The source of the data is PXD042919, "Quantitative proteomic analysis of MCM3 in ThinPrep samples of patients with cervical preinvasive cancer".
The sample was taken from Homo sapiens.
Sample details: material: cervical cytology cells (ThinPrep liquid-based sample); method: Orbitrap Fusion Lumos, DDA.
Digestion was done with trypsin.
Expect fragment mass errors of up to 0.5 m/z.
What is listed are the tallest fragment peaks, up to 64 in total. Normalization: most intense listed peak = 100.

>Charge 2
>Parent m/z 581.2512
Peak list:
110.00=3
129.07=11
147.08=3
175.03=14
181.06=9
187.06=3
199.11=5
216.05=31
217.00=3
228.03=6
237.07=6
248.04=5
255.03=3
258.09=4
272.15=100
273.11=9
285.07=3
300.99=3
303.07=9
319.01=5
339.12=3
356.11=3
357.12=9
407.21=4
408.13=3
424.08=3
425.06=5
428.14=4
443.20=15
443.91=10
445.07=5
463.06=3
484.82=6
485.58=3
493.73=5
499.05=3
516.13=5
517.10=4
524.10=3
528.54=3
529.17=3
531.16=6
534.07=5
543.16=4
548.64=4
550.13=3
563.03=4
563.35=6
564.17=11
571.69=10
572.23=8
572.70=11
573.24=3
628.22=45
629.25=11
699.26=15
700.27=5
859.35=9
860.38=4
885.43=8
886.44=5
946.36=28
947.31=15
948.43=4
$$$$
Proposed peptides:
1) SQSC[Carbamidomethyl]APGSDPR (99%)
Modified residues: carbamidomethylation on C4; Calculated mass: 1160.4880 Da; Precursor error: -0.2 ppm; Intensity explained: 58%; Bond coverage: 7 of 10; Taxon: Homo sapiens; Measured neutral mass: 1160.488 Da; Peptide ends: one end was not made by the enzyme; Residues the ladder does not order: S1-Q2, G7-D9
Fragment matches: {"y1": 175.03, "y2": 272.15, "y5": 531.16, "y6": 628.22, "y7": 699.26, "y8": 859.35, "y9": 946.36, "b2": 216.05, "b3": 303.07, "b4": 463.06, "b5": 534.07, "y2-NH3": 255.03, "b2-NH3": 199.11, "b3-H2O": 285.07, "b5-H2O": 516.13, "prec-H2O 2+": 572.23, "y6 isotope": 629.25, "y7 isotope": 700.27, "y8 isotope": 860.38, "y9 isotope": 947.31}